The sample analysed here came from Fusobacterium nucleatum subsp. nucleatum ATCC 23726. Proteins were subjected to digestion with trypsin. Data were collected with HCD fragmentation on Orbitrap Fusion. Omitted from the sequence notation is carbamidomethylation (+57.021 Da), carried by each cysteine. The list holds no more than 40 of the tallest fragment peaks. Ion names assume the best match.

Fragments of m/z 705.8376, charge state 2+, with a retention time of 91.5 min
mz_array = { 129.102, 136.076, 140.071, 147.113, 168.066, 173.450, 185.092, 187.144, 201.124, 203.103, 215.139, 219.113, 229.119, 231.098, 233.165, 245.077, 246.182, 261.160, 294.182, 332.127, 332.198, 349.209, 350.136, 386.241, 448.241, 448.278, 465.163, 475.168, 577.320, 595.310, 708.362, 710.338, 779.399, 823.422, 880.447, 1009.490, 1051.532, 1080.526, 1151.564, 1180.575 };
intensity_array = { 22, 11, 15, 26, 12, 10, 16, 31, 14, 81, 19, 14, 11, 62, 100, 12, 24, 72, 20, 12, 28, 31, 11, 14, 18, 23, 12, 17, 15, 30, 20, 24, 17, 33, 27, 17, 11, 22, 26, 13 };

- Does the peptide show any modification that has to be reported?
  No modification to report.

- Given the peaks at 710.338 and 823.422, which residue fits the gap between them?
  Peak-to-peak difference 113.084; matches leucine or isoleucine (L/I), residue mass 113.084.

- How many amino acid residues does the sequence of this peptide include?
  It contains 12 residues.

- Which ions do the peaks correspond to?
  147.113 y1 +K | 246.182 y2 +V | 448.241 y4 +SD | 595.310 y5 +F | 710.338 y6 +D | 823.422 y7 +L | 1051.532 y9 +DI | 1180.575 y10 +E | 231.098 b2 +TE | 475.168 b4 +ED | 129.102 y1-H2O | 203.103 a2 | 332.127 internal DFS-H2O | 350.136 internal DFS | 465.163 internal DFSD

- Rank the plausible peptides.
  TEEDILDFSDVK (99%)
Another precursor seems to contribute: LFAAETAMEVTTK, charge 2, m/z 706.36; its peaks: 261.160 b2 | 332.198 b3 | 349.209 y3 | 448.278 y4 | 577.320 y5 | 708.362 y6 | 779.399 y7 | 880.447 y8 | 1009.490 y9 | 1080.526 y10 | 1151.564 y11